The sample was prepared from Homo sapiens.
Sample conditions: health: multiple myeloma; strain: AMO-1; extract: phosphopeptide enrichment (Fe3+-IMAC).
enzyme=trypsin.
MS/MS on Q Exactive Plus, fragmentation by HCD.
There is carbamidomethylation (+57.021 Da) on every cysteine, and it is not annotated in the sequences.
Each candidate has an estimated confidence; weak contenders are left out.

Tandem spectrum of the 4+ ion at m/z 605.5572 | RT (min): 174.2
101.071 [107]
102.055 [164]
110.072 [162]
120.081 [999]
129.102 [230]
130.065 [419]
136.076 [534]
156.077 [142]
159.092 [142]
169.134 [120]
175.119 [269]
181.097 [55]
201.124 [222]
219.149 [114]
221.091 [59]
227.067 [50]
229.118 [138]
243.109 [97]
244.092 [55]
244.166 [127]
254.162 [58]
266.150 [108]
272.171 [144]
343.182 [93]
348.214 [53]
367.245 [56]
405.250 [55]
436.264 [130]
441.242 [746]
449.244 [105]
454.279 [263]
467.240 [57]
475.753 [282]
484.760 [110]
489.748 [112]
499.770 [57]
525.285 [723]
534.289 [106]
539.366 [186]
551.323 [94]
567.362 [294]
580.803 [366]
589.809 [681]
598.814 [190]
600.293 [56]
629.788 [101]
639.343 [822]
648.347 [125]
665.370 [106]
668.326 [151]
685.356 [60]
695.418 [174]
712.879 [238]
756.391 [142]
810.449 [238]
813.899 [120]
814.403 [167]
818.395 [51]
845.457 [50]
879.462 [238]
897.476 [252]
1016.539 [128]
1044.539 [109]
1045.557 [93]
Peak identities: imm. Q at 101.071, imm. E at 102.055, imm. F at 120.081, y(1) at 175.119, int(LS) at 201.124, int(VE) at 229.118, int(QD) at 244.092, b(2) at 254.162, y(2) at 272.171, y(5)^2 at 343.182, b(6)^2 at 348.214, b(3) at 367.245, b(4)-18 at 436.264, y(7)^2 at 441.242, b(8)^2 at 449.244, b(4) at 454.279, y(8)-98^2 at 475.753, y(9)-98^2 at 525.285, a(5) at 539.366, b(5) at 567.362, y(10)-98^2 at 589.809, y(10)-18^2 at 629.788, y(11)-98^2 at 639.343, y(5)-17 at 668.326, y(5) at 685.356, b(6) at 695.418, y(12)-98^2 at 712.879, y(13)-98^2 at 756.391, b(7) at 810.449, y(14)-98^2 at 813.899, y(14)-98^2 M+1 at 814.403, b(14)^2 at 818.395, b(8)-18 at 879.462, b(8) at 897.476, b(9) at 1044.539
Top candidate: RPLSIQDSFVEVS(+79.97)PVCPRPR
P(correct): 0.99
Close rivals: none
Formula: C102H168N31O33PS | Error: +4.9 ppm | Protein's organism: Homo sapiens | Precursor neutral mass: 2418.200 Da | Order taken from the database: R1-P2, V10-S13, C16-R18